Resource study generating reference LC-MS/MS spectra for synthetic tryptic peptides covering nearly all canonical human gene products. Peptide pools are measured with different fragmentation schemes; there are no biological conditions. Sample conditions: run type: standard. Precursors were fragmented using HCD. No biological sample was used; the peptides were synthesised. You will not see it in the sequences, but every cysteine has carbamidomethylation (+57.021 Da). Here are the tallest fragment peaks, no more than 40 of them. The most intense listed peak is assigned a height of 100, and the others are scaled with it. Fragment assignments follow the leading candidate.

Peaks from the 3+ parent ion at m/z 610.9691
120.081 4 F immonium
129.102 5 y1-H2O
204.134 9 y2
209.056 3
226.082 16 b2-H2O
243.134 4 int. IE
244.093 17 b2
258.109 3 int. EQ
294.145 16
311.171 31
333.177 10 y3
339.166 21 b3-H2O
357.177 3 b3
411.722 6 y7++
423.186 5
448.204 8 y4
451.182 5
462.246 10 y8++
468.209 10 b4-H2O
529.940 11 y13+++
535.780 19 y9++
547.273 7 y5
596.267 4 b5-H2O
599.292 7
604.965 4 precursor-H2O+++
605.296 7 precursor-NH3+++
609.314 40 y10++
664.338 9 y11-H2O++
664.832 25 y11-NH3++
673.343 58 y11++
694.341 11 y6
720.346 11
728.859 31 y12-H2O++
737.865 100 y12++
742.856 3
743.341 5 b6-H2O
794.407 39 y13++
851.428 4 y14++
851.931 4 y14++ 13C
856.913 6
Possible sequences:
* ENIEQFFTKFVDEGK (99%)
Error: +1.0 ppm
Backbone bonds with an ion: 13 of 14
Order not shown by the fragments: G14-K15